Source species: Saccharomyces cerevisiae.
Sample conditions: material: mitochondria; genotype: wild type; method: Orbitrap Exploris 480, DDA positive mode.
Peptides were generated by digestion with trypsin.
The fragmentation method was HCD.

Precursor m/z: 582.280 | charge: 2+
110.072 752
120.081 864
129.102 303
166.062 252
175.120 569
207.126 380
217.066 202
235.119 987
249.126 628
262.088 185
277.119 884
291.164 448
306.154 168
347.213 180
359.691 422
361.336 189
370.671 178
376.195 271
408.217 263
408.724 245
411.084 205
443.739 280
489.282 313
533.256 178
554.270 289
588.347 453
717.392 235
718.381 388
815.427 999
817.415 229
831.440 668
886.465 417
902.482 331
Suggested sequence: M(+15.99)NANEVISNR (0.99)
Formula: C45H78N16O18S | Theoretical neutral mass: 1162.5401 Da | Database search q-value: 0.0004 | Protein match: Fumarate hydratase, mitochondrial (FUM1, P08417) | Protein's organism: Saccharomyces cerevisiae | Precursor neutral mass: 1162.545 Da | Termini: one end was not made by the enzyme
Annotated peaks: 175.12 = y1, 262.09 = b2, 376.20 = y3, 489.28 = y4, 588.35 = y5, 717.39 = y6, 831.44 = y7, 902.48 = y8